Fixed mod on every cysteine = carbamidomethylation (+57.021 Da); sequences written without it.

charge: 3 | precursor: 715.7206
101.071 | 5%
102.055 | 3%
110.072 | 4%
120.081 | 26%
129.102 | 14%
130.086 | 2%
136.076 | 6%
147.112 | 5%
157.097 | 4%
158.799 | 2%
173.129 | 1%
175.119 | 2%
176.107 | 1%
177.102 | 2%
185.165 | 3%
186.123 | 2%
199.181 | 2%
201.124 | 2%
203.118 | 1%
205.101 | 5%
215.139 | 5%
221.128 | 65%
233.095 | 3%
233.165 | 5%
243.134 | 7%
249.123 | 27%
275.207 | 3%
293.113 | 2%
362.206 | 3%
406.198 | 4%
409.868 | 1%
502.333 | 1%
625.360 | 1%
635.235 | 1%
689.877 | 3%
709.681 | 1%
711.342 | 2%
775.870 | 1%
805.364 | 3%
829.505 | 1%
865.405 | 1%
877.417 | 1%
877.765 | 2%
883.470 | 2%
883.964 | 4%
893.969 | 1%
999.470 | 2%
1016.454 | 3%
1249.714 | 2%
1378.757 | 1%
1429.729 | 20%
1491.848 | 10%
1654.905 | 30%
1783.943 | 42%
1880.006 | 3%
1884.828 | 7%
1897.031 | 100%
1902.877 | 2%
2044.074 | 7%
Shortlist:
  TFLEYLEYEKDVLNIKK, very strong, 99%
Modified residues: none
Molecular formula: C101H157N21O30
Calculated monoisotopic mass: 2144.1405 Da
Error: -0.3 ppm
Explained intensity: 80%
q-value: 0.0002
Organism: Homo sapiens
Order not shown by the fragments: Y8-K10, D11-L13, N14-I15
What each peak is:
101.071 | 5% <?>
102.055 | 3% <immonium E>
110.072 | 4% <?>
120.081 | 26% <immonium F>
129.102 | 14% <y1-H2O>
130.086 | 2% <y1-NH3>
136.076 | 6% <immonium Y>
147.112 | 5% <y1>
157.097 | 4% <?>
158.799 | 2% <?>
173.129 | 1% <?>
175.119 | 2% <?>
176.107 | 1% <?>
177.102 | 2% <?>
185.165 | 3% <?>
186.123 | 2% <?>
199.181 | 2% <?>
201.124 | 2% <?>
203.118 | 1% <?>
205.101 | 5% <?>
215.139 | 5% <int(LE-CO)>
221.128 | 65% <a2>
233.095 | 3% <?>
233.165 | 5% <?>
243.134 | 7% <int(LE)>
249.123 | 27% <b2>
275.207 | 3% <y2>
293.113 | 2% <int(EY)>
362.206 | 3% <b3>
406.198 | 4% <int(LEY)>
409.868 | 1% <?>
502.333 | 1% <y4>
625.360 | 1% <y10++>
635.235 | 1% <?>
689.877 | 3% <y11++>
709.681 | 1% <?>
711.342 | 2% <?>
775.870 | 1% <?>
805.364 | 3% <?>
829.505 | 1% <y7>
865.405 | 1% <?>
877.417 | 1% <?>
877.765 | 2% <?>
883.470 | 2% <y14-H2O++>
883.964 | 4% <y14-NH3++>
893.969 | 1% <?>
999.470 | 2% <?>
1016.454 | 3% <?>
1249.714 | 2% <y10>
1378.757 | 1% <y11>
1429.729 | 20% <?>
1491.848 | 10% <y12>
1654.905 | 30% <y13>
1783.943 | 42% <y14>
1880.006 | 3% <y15-NH3>
1884.828 | 7% <?>
1897.031 | 100% <y15>
1902.877 | 2% <?>
2044.074 | 7% <y16>

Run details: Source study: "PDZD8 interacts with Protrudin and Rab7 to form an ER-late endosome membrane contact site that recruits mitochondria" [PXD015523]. Sample source (organism): Homo sapiens. Sample conditions: strain: HCT116; material: cells; treatment: DSP crosslinking; extract: immunoprecipitation, on-bead tryptic digest. The peptides result from digestion with trypsin. For these measurements the instrument was Q Exactive Plus. Fragment peaks have been charge-reduced to 1+ wherever their charge could be determined.